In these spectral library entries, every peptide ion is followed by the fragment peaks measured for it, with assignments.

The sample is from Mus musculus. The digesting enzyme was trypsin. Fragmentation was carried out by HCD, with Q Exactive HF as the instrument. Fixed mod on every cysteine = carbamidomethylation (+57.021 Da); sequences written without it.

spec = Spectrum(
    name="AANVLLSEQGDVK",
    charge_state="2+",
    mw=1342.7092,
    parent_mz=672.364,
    x=[110.072,115.087,120.081,129.103,130.087,136.076,141.102,143.082,147.113,158.093,175.119,186.088,186.124,187.144,215.140,217.082,228.113,229.130,235.144,243.134,244.166,246.182,247.144,248.148,248.161,256.108,257.125,263.139,275.139,284.161,285.156,292.166,293.149,300.167,301.114,310.176,312.156,317.186,318.189,328.198,356.193,356.218,361.245,362.208,363.211,385.209,409.245,410.249,413.251,418.230,424.256,427.205,427.255,430.278,517.190,546.289,572.308,573.312,715.411,762.364,875.448,959.488,988.534,1072.499],
    RelativeIntensity=[0.05,0.05,0.02,0.41,0.16,0.43,0.02,0.06,0.43,0.04,0.17,0.04,0.08,0.02,0.04,0.03,0.03,0.05,0.64,0.11,0.09,0.05,0.02,0.03,0.09,0.04,0.15,1.00,0.02,0.04,0.03,0.10,0.02,0.06,0.03,0.68,0.15,0.02,0.04,0.05,0.06,0.06,0.03,0.25,0.28,0.05,0.20,0.26,0.02,0.04,0.04,0.03,0.02,0.16,0.02,0.03,0.04,0.15,0.04,0.10,0.11,0.02,0.10,0.05],
    ann=["","a2","","y1-H2O","y1-NH3","","","b2","y1","","","","","","","","","a3","","","","y2","","","","","b3","","","","","","","","","","","","","a4","b4","","","","","","","","","y4","","","","","","y5","","","","y7","y8","","y9",""]
)
Assignment confidence: confident

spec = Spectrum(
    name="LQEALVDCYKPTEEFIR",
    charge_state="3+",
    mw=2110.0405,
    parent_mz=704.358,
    x=[110.072,120.081,129.103,130.087,131.118,133.043,136.076,147.113,155.082,157.134,173.092,175.119,183.077,185.129,185.165,201.087,208.097,212.103,213.087,213.160,215.103,225.124,240.098,241.082,242.150,246.127,258.109,276.065,284.124,292.166,296.107,312.119,314.171,324.102,328.187,329.146,342.130,348.120,371.193,375.133,397.209,420.241,425.167,425.204,435.272,439.129,564.315,578.247,588.231,606.241,672.329,693.356,729.839,794.405,839.474,873.448,891.458,1019.553,1092.615,1182.617,1183.619,1342.648,1457.672,1458.679],
    RelativeIntensity=[0.03,0.07,0.30,0.04,0.34,0.06,0.15,0.04,0.03,0.06,0.05,0.14,0.06,0.05,0.06,0.18,0.11,0.04,0.05,0.03,0.03,0.16,0.03,0.04,0.25,0.04,0.06,0.10,0.04,0.07,0.09,0.05,0.13,0.03,0.05,0.05,0.07,0.05,0.06,0.06,0.06,0.04,0.04,0.07,0.09,0.04,0.10,0.04,0.04,0.03,0.03,0.03,0.03,0.05,0.12,0.03,1.00,0.17,0.05,0.10,0.11,0.10,0.10,0.11],
    ann=["","F immonium","","","","C(cam) immonium","Y immonium","","","int AL-CO","int EA-CO","y1","int EA-H2O","int AL","int LV-CO","int EA","","","","int LV","int VD","b2-NH3","int QE-H2O","","b2","","int QE","int DC","","int YK","int CY-CO","","int EAL","int CY","int LVD","int QEA","","","b3","int VDC","","","","b4-NH3","y3","int DCY","y4","","","","","y5","","y6","","y7-H2O","y7","y8","","y9","y9 iso1","y10","y11","y11 iso1"]
)
Assignment confidence: confident